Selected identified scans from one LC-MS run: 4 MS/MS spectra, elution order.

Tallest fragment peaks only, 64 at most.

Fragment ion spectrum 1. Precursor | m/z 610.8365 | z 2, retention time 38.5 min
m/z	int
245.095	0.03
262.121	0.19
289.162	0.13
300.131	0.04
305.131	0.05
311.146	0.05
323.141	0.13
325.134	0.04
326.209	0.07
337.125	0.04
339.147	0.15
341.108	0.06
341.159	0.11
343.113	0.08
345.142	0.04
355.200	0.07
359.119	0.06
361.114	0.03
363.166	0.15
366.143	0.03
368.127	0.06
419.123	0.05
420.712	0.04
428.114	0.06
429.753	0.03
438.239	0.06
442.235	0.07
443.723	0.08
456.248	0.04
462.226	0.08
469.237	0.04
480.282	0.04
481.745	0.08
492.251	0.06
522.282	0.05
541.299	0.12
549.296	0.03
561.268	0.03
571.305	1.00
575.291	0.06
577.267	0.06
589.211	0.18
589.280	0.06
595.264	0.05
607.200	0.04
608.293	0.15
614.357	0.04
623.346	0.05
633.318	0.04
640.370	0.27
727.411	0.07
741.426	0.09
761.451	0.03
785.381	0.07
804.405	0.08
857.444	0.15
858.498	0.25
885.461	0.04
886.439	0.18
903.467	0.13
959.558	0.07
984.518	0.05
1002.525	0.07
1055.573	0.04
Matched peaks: 761.451 y7+, 858.498 y8+, 429.753 y8++, 959.558 y9+, 480.282 y9++, 262.121 b2+, 363.166 b3+, 589.280 b5+, 804.405 b7+, 903.467 b8+, 1002.525 b9+, 1055.573 y10-H2O+, 245.095 b2-NH3+, 885.461 b8-H2O+, 886.439 b8-NH3+, 443.723 b8-NH3++, 984.518 b9-H2O+, 561.268 a5+, 355.200 internal PEK, 442.235 internal PEKS, 456.248 internal TPEK, 541.299 internal PEKSV, 640.370 internal PEKSVV
Peptide call: FNTPEKSVVSL
Confidence: confident
Molecular formula: C55H89N13O18
Explained intensity: 36%
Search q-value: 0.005
Protein: Chloride channel protein (Cadr_000030856, A0A5N4BZS1)
Taxon: Camelus dromedarius
Measured neutral mass: 1219.658 Da
Residues the ladder does not order: F1-N2, K6-S7, S10-L11

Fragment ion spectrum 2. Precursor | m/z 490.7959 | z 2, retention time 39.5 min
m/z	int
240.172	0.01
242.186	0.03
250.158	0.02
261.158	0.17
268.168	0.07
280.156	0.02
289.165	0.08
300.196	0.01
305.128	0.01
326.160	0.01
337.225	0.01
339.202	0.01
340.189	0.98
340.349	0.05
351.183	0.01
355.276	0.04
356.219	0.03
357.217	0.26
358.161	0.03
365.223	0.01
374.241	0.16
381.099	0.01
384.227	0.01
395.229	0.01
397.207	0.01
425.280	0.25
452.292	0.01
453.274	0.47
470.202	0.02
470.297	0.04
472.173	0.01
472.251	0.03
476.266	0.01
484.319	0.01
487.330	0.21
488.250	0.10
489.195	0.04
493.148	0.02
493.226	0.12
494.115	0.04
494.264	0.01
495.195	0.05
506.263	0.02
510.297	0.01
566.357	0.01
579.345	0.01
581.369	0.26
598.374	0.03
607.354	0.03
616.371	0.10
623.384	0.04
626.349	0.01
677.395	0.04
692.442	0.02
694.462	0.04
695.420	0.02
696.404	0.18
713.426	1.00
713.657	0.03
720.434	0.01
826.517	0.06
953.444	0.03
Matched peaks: 261.158 y2+, 374.241 y3+, 487.330 y4+, 616.371 y5+, 713.426 y6+, 357.217 y6++, 826.517 y7+, 268.168 b3+, 365.223 b4+, 494.264 b5+, 607.354 b6+, 720.434 b7+, 470.297 y4-NH3+, 695.420 y6-H2O+, 696.404 y6-NH3+, 453.274 y8-H2O++, 250.158 b3-H2O+, 240.172 a3+, 337.225 a4+, 692.442 a7+, 242.186 internal LK, 340.189 internal IPE, 355.276 internal LLK, 356.219 internal ELL, 484.319 internal ELLK, 581.369 internal PELLK
Peptide call: GPIPELLKN
Confidence: probable
Molecular formula: C45H77N11O13
Explained intensity: 77%
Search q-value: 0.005
Protein: Cathepsin D (Cadr_000030493, A0A5N4BY99)
Taxon: Camelus dromedarius
Measured neutral mass: 979.577 Da
Residues the ladder does not order: G1-P2, K8-N9

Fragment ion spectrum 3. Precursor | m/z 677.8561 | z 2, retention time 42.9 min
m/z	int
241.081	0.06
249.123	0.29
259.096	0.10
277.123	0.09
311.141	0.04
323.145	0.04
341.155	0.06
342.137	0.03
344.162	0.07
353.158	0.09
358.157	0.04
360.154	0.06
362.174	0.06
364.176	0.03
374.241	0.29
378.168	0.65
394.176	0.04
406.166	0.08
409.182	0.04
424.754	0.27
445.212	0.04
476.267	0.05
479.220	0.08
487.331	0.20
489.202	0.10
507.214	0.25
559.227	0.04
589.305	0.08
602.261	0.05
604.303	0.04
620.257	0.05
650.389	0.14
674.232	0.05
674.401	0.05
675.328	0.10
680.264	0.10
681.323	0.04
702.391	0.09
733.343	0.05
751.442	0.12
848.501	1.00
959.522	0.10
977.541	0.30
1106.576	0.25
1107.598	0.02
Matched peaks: 374.241 y3+, 487.331 y4+, 650.389 y5+, 751.442 y6+, 848.501 y7+, 424.754 y7++, 977.541 y8+, 1106.576 y9+, 249.123 b2+, 378.168 b3+, 507.214 b4+, 959.522 y8-H2O+, 360.154 b3-H2O+, 489.202 b4-H2O+, 479.220 a4+, 241.081 internal EE-H2O, 259.096 internal EE, 277.123 internal FE, 344.162 internal PTY-H2O, 362.174 internal PTY, 406.166 internal FEE, 589.305 internal PTYIN, 702.391 internal PTYINL, 1107.598 y9+ isotope
Peptide call: TFEEPTYINLK
Confidence: confident
Molecular formula: C63H95N13O20
Explained intensity: 81%
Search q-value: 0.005
Measured neutral mass: 1353.698 Da
Residues the ladder does not order: T1-F2, N9-K11

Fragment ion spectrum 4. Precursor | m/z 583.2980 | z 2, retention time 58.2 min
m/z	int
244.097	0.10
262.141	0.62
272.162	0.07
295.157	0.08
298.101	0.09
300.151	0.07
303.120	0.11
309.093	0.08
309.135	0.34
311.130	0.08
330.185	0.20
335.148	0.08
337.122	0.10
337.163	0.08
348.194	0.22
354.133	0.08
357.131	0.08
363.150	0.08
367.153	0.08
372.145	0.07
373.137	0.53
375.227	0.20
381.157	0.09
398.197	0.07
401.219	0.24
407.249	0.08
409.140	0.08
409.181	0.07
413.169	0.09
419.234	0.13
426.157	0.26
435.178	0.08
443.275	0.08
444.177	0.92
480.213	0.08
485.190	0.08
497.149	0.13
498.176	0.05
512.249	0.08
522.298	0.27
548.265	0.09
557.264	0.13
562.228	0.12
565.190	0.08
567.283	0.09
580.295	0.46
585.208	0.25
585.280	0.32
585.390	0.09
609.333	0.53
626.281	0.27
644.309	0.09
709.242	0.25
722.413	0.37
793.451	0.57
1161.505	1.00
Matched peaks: 262.141 y2+, 375.227 y3+, 522.298 y4+, 609.333 y5+, 722.413 y6+, 793.451 y7+, 373.137 b3+, 444.177 b4+, 557.264 b5+, 644.309 b6+, 426.157 b4-H2O+, 626.281 b6-H2O+, 244.097 internal DQ, 272.162 internal ALS, 330.185 internal LSF-H2O, 348.194 internal LSF, 419.234 internal ALSF
Peptide call: (ac)-SDQALSFLKD
Confidence: confident
Molecular formula: C51H80N12O19
Explained intensity: 50%
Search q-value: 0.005
Protein: ADP/ATP translocase (Cadr_000026596, A0A5N4CFE3)
Taxon: Camelus dromedarius
Measured neutral mass: 1164.581 Da
Residues the ladder does not order: S1-Q3, K9-D10

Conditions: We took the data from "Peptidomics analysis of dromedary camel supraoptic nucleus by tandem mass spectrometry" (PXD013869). The specimen is from Camelus dromedarius. Seasonal peptidomics of the dromedary camel supraoptic nucleus, part of a study linking hypothalamo-neurohypophyseal system adaptation to summer dehydration. Tissue extracts from summer (n=3) and winter (n=4) animals were pooled by season, fractionated by HPLC, and peptide-containing fractions were characterized by LC-MS/MS for qualitative comparison. Supraoptic nucleus extracted in aqueous 2,5-dihydroxybenzoic acid; extracts pooled by season, fractionated on C18 HPLC (HFBA) every 2 min; selected fractions analysed by nano-LC (PepMap C18, formic acid/acetonitrile) MS/MS on Bruker Impact HD with CaptiveSpray. Conditions of this sample: run type: fraction series; material: supraoptic nucleus; setting: summer; extract: aqueous 2,5-dihydroxybenzoic acid extract, C18 HPLC fraction. Digestion enzyme: none used. Recorded on impact HD.